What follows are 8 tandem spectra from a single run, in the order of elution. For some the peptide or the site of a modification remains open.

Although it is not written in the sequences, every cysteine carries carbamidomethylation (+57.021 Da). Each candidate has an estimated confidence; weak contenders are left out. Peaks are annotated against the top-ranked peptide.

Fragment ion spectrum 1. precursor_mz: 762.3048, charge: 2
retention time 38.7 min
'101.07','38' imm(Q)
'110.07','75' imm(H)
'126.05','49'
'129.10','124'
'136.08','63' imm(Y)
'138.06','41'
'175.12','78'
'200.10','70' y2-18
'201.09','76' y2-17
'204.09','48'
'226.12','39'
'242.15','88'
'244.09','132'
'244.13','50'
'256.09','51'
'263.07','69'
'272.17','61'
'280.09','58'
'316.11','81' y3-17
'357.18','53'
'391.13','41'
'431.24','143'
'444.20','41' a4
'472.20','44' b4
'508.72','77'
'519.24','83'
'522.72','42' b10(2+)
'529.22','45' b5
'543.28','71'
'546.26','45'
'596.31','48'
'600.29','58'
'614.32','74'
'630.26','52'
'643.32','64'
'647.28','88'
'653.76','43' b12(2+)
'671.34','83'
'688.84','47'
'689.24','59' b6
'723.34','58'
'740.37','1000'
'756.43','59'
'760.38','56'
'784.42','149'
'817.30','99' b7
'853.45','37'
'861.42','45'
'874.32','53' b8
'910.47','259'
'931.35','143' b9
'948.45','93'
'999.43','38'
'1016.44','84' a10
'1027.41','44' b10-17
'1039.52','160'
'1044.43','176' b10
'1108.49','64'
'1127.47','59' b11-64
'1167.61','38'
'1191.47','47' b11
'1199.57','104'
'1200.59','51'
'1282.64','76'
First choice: YGNHGCQGGLM[Oxidation]DQA
Reliability: 99%

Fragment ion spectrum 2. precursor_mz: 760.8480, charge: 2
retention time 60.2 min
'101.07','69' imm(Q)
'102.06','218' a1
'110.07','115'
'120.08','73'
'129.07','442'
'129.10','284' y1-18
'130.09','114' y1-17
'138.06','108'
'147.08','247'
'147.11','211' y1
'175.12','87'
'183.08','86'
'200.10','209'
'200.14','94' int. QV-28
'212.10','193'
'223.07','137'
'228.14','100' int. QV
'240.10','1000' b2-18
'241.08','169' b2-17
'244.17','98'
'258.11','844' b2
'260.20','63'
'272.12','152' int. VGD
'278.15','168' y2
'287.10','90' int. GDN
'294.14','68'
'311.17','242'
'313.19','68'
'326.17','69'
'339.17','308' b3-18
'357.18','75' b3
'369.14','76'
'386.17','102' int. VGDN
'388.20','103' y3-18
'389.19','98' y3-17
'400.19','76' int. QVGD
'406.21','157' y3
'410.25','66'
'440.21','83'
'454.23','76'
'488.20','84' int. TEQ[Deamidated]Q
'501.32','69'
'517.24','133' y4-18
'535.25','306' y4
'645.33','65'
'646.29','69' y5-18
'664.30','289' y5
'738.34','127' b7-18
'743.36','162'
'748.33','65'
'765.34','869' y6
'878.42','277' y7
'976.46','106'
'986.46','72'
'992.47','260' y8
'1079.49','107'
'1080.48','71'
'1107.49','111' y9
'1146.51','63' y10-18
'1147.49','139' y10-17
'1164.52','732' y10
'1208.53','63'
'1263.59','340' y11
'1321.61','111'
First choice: EQVGDNITEQ[Deamidated]QMK
Reliability: 98%

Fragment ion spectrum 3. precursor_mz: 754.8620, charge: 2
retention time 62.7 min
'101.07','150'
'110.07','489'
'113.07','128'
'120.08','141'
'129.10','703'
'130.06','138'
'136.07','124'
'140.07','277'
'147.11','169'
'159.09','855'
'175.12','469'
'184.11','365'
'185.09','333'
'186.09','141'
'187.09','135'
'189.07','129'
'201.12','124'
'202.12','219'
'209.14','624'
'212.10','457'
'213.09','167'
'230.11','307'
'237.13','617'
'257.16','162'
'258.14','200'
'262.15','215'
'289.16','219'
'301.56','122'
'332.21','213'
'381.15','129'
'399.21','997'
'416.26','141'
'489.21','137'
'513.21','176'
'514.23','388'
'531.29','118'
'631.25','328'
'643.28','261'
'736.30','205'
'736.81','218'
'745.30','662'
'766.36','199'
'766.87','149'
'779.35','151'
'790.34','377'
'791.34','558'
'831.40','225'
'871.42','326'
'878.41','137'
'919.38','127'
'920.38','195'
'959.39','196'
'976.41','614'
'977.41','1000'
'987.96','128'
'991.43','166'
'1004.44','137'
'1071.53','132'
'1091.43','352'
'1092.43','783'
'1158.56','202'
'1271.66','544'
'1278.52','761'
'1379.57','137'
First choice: no peptide assigned

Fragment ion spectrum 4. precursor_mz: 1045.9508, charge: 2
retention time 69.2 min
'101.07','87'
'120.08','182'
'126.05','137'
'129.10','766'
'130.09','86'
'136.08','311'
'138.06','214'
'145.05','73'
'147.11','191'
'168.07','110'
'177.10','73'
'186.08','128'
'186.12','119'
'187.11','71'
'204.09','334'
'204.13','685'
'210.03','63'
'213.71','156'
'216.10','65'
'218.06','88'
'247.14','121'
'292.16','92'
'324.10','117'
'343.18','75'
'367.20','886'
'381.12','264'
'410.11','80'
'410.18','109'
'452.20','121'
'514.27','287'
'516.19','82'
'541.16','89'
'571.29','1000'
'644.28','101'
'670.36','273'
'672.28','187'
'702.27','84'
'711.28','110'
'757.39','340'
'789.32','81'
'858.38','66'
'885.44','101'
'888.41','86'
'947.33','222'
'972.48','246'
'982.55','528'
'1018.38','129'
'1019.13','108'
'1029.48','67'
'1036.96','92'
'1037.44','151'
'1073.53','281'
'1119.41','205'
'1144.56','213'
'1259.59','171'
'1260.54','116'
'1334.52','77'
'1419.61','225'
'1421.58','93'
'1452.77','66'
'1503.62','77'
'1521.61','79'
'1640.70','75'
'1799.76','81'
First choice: no confident match

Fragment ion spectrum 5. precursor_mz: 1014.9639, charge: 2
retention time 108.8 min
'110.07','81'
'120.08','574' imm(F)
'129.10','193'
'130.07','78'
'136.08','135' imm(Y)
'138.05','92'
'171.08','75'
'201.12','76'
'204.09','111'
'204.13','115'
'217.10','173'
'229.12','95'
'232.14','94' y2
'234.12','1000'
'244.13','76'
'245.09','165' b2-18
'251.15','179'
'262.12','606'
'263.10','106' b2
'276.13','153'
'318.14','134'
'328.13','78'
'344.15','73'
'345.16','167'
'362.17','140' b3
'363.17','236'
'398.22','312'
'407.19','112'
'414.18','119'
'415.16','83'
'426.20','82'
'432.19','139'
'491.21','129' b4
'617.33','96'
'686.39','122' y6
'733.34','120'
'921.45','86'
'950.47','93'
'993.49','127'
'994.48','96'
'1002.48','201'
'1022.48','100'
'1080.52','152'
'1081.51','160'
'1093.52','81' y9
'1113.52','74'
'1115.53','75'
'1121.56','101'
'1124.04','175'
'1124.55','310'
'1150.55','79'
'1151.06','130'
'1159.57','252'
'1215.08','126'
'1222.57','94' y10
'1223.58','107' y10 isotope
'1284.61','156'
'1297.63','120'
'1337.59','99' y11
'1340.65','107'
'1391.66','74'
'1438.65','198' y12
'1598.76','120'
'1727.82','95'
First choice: FDVEVTDEEYDINQVGR via the M+1 peak
Reliability: 99%

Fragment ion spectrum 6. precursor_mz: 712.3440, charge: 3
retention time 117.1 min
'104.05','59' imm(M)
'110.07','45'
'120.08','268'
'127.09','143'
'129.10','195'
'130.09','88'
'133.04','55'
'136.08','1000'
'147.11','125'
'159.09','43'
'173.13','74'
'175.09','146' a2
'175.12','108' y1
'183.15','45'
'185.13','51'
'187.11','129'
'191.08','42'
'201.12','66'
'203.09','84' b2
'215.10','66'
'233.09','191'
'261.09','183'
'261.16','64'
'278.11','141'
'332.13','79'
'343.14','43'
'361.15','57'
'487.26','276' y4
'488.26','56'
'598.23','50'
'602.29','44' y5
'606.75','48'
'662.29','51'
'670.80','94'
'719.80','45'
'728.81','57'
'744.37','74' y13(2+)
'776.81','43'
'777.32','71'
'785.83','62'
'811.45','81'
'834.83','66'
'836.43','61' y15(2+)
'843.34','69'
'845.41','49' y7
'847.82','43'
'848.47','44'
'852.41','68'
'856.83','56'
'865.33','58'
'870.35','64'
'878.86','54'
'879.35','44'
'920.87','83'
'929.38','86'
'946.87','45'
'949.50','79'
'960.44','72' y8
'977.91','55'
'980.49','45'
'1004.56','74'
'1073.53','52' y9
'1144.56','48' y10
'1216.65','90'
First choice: AMMEALLTEAIDKDDPQSR via the M+1 peak
Reliability: 99%

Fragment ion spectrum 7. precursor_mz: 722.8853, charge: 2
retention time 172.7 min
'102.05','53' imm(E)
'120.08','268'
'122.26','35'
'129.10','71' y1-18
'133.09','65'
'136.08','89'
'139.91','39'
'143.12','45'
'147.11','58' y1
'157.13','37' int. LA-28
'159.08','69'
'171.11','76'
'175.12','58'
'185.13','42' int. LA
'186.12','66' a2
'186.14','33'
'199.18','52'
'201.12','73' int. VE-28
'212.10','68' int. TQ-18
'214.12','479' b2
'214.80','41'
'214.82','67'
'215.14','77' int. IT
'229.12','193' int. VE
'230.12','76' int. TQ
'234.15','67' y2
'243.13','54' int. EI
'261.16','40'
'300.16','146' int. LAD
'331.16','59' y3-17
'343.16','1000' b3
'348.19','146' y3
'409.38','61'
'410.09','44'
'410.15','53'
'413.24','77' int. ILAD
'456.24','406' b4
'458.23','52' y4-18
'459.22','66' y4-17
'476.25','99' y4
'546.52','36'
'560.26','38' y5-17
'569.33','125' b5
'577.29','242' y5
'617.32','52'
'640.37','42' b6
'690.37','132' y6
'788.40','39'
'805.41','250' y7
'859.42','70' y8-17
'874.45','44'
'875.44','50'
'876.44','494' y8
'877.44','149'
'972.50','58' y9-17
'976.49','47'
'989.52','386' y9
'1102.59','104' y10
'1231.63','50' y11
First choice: [Carbamyl]-AVEILADITQNSK
Reliability: 90%

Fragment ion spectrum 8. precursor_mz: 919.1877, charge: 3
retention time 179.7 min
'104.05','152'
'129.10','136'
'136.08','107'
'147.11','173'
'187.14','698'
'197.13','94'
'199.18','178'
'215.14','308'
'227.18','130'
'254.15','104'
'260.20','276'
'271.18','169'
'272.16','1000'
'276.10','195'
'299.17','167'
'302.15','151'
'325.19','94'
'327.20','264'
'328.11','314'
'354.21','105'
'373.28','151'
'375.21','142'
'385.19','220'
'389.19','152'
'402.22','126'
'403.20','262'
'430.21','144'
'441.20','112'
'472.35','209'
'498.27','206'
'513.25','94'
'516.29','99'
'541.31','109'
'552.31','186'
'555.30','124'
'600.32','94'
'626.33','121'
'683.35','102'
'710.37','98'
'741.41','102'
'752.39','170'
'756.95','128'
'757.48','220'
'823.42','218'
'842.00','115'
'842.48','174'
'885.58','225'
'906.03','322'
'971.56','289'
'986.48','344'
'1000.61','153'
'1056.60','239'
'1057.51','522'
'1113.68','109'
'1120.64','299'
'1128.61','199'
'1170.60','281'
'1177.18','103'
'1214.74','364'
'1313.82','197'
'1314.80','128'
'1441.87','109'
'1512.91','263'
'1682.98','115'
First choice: no peptide assigned

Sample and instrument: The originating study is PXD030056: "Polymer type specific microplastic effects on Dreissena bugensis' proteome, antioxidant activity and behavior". Origin (species): Dreissena rostriformis bugensis. Conditions of this sample: material: digestive gland. Digestion enzyme: trypsin. MS used: Q Exactive HF-X.